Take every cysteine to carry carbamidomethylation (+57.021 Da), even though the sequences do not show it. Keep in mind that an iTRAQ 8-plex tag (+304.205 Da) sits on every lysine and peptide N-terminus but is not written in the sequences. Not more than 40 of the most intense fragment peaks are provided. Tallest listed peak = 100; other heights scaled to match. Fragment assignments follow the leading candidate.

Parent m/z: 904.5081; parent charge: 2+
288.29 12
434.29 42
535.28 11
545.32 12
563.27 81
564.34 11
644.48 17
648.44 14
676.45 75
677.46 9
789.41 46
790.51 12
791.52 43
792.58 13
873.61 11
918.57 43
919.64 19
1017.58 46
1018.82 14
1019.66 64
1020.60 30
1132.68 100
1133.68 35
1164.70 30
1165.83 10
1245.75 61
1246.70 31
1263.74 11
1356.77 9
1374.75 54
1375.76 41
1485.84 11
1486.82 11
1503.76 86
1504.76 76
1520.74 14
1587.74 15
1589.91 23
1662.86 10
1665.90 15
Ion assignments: 288.29 (y2+) | 644.48 (y5+) | 791.52 (y6+) | 1019.66 (y8+) | 1132.68 (y9+) | 1245.75 (y10+) | 1374.75 (y11+) | 434.29 (b1+) | 563.27 (b2+) | 676.45 (b3+) | 789.41 (b4+) | 918.57 (b5+) | 1017.58 (b6+) | 1164.70 (b7+) | 1263.74 (b8+) | 1520.74 (b10+) | 873.61 (y7-NH3+) | 1356.77 (y11-H2O+) | 535.28 (a2+) | 648.44 (a3+) | 545.32 (y4+ or b2-H2O+) | 564.34 (b2+ iso1) | 677.46 (b3+ iso1) | 790.51 (b4+ iso1) | 792.58 (y6+ iso1) | 919.64 (b5+ iso1) | 1020.60 (y8+ iso1) | 1133.68 (y9+ iso1) | 1165.83 (b7+ iso1) | 1246.70 (y10+ iso1) | 1375.76 (y11+ iso1)
Peptide matches:
1) EEIIEVFVQELR | secure, 99%
PTMs: only the fixed ones | Elemental formula: C75[13C]7H134N19[15N]O25 | Error: -1.0 ppm | Bonds covered: 9 of 11 | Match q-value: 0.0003 | Observed mass: 1807.002 Da | Stretches of unproven order: Q9-E10, L11-R12

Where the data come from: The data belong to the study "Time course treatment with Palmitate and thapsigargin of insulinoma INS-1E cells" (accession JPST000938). Organism(s): Rattus rattus. Sample details: material: INS-1E insulinoma cells; strain: INS-1E. Proteolysis: trypsin. Acquired on LTQ Orbitrap Velos with CID. Expect fragment mass errors of up to 0.5 m/z.